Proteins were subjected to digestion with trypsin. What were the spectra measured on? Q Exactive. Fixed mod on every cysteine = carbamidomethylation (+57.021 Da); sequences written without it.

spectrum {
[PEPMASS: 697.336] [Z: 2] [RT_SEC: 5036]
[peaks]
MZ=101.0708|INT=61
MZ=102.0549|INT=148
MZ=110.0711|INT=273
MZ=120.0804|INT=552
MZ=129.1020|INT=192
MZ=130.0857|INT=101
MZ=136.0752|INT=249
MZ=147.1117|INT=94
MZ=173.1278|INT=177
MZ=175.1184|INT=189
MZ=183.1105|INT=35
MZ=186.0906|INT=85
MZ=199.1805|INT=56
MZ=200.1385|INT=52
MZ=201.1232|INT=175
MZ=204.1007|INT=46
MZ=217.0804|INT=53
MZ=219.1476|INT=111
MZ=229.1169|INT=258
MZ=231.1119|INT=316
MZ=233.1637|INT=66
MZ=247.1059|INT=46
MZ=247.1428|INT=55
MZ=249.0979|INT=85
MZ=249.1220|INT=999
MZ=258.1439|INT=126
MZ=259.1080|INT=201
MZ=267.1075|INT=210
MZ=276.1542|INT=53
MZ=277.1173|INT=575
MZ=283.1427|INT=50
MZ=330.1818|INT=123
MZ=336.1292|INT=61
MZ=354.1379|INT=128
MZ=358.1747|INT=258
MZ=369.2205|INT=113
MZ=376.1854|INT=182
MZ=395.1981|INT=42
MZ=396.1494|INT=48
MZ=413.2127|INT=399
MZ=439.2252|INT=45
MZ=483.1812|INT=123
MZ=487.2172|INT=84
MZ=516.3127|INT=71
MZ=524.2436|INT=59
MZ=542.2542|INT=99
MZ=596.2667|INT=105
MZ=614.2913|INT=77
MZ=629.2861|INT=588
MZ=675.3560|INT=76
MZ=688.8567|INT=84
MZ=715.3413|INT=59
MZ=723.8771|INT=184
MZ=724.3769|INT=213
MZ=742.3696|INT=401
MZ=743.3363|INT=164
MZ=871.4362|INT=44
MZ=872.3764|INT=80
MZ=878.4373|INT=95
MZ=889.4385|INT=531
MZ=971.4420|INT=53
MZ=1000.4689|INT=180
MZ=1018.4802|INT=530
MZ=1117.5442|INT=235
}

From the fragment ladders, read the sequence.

At charge 2+, a precursor m/z of 697.336 gives a neutral mass of 1392.657 Da.

y series, read from the C-terminus, beginning at water plus a proton (19.018):
y1 147.1117: +128.0939 = K
y2 276.1542: +129.0425 = E
y3 413.2127: +137.0585 = H
y4 542.2542: +129.0415 = E
y5 629.2861: +87.0319 = S
y6 742.3696: +113.0835 = L/I
y7 889.4385: +147.0689 = F
y8 1018.4802: +129.0417 = E
y9 1117.5442: +99.0640 = V
From the last y ion to the intact peptide (MH+): 276.12 = a gap that could be E + F

Start at 1.007 (a proton) and follow the b series from the N-terminus:
b2 277.1173: +276.1100 = a gap that could be E + F
b3 376.1854: +99.0681 = V

Putting the steps together: [gap 276.1100]VEFLSEHEK. This is not a full sequence. Each L may be isoleucine.

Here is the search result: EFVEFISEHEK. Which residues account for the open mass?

276.1100: EF, 276.111 by calculation
Whole peptide: calculated 1392.656 Da, measured 1392.657.

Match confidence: secure
Peaks accounted for: y1 (147.1117); y2 (276.1542); y3 (413.2127); y4 (542.2542); y5 (629.2861); y6 (742.3696); y7 (889.4385); y8 (1018.4802); y9 (1117.5442); b2 (277.1173); b3 (376.1854); y1-H2O (129.1020); y1-NH3 (130.0857); y2-H2O (258.1439); y3-H2O (395.1981); y4-H2O (524.2436); y8-H2O (1000.4689); b2-H2O (259.1080); b3-H2O (358.1747); b4-H2O (487.2172); a1 (102.0549); a2 (249.1220); internal IS-CO (173.1278); internal IS-H2O (183.1105); internal IS (201.1232); internal SE (217.0804); internal FV-CO (219.1476); internal VE (229.1169); internal FV (247.1428); internal EH-H2O (249.0979); internal EH (267.1075); internal SEH-H2O (336.1292); internal SEH (354.1379); internal EHE (396.1494); internal SEHE (483.1812); imm. H (110.0711); imm. F (120.0804)